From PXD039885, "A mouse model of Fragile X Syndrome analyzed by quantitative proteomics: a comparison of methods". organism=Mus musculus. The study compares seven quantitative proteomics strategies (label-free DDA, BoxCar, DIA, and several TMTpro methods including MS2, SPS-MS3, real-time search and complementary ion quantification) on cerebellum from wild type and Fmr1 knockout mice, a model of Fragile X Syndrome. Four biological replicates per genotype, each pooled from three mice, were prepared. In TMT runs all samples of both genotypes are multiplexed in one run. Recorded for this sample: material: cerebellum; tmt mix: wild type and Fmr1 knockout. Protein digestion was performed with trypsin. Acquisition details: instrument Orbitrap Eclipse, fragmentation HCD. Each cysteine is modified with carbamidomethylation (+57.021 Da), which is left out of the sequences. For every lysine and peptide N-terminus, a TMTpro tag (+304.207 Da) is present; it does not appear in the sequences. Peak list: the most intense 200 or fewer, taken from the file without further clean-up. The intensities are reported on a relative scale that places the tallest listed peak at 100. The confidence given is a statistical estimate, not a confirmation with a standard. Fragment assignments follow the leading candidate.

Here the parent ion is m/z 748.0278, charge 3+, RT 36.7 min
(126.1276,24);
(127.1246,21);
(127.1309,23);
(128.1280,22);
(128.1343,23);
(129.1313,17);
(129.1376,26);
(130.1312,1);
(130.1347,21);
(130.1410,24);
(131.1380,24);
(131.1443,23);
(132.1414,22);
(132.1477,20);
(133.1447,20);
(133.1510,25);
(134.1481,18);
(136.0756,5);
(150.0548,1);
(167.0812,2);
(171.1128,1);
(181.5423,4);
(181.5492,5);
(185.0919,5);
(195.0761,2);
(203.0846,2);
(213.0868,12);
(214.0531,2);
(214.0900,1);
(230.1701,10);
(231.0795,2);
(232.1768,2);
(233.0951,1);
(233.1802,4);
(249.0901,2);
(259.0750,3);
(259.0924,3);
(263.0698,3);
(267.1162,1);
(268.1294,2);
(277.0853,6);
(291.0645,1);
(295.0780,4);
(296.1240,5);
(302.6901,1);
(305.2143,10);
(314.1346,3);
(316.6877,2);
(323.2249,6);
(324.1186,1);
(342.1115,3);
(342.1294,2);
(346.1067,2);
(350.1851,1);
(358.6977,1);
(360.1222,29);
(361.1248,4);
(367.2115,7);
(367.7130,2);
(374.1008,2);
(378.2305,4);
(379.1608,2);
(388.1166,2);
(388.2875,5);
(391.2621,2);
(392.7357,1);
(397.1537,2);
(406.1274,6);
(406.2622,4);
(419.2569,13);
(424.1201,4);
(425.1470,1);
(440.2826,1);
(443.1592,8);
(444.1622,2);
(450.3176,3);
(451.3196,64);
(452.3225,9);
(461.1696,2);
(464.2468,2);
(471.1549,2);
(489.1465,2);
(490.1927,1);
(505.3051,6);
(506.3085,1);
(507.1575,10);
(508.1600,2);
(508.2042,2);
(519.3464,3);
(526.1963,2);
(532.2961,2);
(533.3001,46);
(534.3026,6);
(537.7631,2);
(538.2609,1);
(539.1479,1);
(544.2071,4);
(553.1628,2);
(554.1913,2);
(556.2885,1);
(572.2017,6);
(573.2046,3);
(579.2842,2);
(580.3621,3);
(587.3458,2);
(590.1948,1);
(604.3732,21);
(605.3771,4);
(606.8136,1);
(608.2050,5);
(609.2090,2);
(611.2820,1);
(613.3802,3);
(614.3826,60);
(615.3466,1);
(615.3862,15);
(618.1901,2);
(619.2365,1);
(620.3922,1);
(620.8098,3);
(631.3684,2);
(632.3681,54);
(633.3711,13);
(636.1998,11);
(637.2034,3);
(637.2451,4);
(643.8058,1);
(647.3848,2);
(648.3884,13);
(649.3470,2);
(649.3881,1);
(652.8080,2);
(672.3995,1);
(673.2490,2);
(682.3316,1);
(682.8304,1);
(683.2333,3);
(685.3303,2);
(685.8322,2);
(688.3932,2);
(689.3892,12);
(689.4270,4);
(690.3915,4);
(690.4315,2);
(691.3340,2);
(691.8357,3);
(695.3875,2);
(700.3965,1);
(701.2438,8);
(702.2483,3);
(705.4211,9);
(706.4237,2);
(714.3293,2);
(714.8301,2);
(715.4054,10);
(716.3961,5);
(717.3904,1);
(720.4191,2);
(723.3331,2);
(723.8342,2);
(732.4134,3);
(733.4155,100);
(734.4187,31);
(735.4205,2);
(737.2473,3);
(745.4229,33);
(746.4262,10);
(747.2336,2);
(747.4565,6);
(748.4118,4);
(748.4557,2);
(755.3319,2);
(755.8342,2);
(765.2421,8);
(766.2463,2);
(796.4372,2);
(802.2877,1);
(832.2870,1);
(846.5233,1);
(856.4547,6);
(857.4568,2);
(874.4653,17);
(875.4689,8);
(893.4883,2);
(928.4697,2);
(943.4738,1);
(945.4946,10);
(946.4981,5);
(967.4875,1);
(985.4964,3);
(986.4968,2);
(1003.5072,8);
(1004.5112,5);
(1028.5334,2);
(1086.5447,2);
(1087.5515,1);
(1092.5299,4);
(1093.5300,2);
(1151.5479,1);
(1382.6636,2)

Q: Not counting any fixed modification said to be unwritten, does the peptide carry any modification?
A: Yes. Reportable: oxidation on M7 and oxidation on M8.

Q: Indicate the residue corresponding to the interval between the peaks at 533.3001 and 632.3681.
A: Peak-to-peak difference 99.0680; matches valine (V), residue mass 99.0684.

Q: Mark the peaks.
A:
451.3196 → y_1
614.3826 → y_2
745.4229 → y_3
874.4653 → y_4
1003.5072 → y_5
755.3319 → y_9(2+)
419.2569 → b_1
533.3001 → b_2
632.3681 → b_3
733.4155 → b_4
945.4946 → b_6
1092.5299 → b_7
856.4547 → y_4-H2O
985.4964 → y_5-H2O
1086.5447 → y_6-CH4SO
723.3331 → y_9-CH4SO(2+)
615.3466 → b_3-NH3
715.4054 → b_4-H2O
716.3961 → b_4-NH3
928.4697 → b_6-NH3
1028.5334 → b_7-CH4SO
391.2621 → a_1
505.3051 → a_2
604.3732 → a_3
705.4211 → a_4
185.0919 → int PD-CO
213.0868 → int PD
249.0901 → int M(+15.99)E-CO
259.0750 → int M(+15.99)E-H2O
259.0924 → int EE
263.0698 → int DM(+15.99)
277.0853 → int M(+15.99)E
295.0780 → int M(+15.99)M(+15.99)
296.1240 → int TPD-H2O
314.1346 → int TPD
360.1222 → int PDM(+15.99)
388.1166 → int M(+15.99)EE-H2O
406.1274 → int M(+15.99)EE
424.1201 → int M(+15.99)M(+15.99)E
461.1696 → int TPDM(+15.99)
507.1575 → int PDM(+15.99)M(+15.99)
539.1479 → int DM(+15.99)M(+15.99)E
553.1628 → int M(+15.99)M(+15.99)EE
636.1998 → int PDM(+15.99)M(+15.99)E
765.2421 → int PDM(+15.99)M(+15.99)EE
136.0756 → imm Y
305.2143 → intact tag
126.1276 → reporter ion
127.1246 → reporter ion
127.1309 → reporter ion
128.1280 → reporter ion
128.1343 → reporter ion
129.1313 → reporter ion
129.1376 → reporter ion
130.1312 → reporter ion
130.1347 → reporter ion
130.1410 → reporter ion
131.1380 → reporter ion
131.1443 → reporter ion
132.1414 → reporter ion
132.1477 → reporter ion
133.1447 → reporter ion
133.1510 → reporter ion
134.1481 → reporter ion
214.0900 → int PD M+1
361.1248 → int PDM(+15.99) M+1
452.3225 → y_1 M+1
506.3085 → a_2 M+1
508.1600 → int PDM(+15.99)M(+15.99) M+1
534.3026 → b_2 M+1
605.3771 → a_3 M+1
615.3862 → y_2 M+1
633.3711 → b_3 M+1
637.2034 → int PDM(+15.99)M(+15.99)E M+1
706.4237 → a_4 M+1
723.8342 → y_9-CH4SO(2+) M+1
734.4187 → b_4 M+1
735.4205 → b_4 M+2
746.4262 → y_3 M+1
755.8342 → y_9(2+) M+1
766.2463 → int PDM(+15.99)M(+15.99)EE M+1
857.4568 → y_4-H2O M+1
875.4689 → y_4 M+1
946.4981 → b_6 M+1
986.4968 → y_5-H2O M+1
1004.5112 → y_5 M+1
1087.5515 → y_6-CH4SO M+1
1093.5300 → b_7 M+1

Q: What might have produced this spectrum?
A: NNVTPDM(+15.99)M(+15.99)EEMYK (0.99)

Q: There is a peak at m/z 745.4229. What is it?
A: m/z 745.4229, ion y_3, the last 3 residues (MYK), charge 1+.